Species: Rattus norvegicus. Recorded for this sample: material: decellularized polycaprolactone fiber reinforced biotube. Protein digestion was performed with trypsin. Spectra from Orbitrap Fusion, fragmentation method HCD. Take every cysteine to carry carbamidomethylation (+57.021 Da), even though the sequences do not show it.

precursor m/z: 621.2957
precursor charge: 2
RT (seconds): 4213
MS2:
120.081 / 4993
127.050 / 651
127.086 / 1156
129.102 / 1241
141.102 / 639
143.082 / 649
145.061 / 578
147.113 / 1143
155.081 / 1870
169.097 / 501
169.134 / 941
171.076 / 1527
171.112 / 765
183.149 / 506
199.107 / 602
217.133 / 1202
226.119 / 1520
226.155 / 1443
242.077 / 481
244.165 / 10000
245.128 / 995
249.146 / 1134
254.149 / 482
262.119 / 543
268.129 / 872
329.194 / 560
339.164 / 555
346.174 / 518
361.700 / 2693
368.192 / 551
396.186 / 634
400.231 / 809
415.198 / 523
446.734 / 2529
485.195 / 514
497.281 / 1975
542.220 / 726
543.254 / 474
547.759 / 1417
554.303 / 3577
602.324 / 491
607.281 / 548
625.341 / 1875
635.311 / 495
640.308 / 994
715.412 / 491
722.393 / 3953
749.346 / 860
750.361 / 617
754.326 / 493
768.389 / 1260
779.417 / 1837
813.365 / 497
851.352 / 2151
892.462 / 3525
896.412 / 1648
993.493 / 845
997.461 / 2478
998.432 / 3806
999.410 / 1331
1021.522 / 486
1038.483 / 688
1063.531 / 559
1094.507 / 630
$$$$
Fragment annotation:
m/z 120.08: imm(F)
m/z 129.10: y1-18
m/z 147.11: y1
m/z 217.13: a2
m/z 226.16: y2-18
m/z 244.17: y2
m/z 245.13: b2
m/z 346.17: b3
m/z 547.76: y9^2+
m/z 607.28: b5
m/z 635.31: y5
m/z 749.35: y6
m/z 896.41: y7
m/z 997.46: y8
m/z 998.43: b8
m/z 1094.51: y9
Sequence: FPTFNFEDPK
Confidence: 99%
Elemental formula: C60H80N12O17; Precursor mass error: +0.3 ppm; Matched intensity: 38%; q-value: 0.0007; Protein match: ATP synthase peripheral stalk subunit F6, mitochondrial (Atp5pf, P21571); Location: 90-99; Protein's organism: Rattus norvegicus; Observed mass: 1240.577 Da; Order not fixed by the main ion series: F6-D8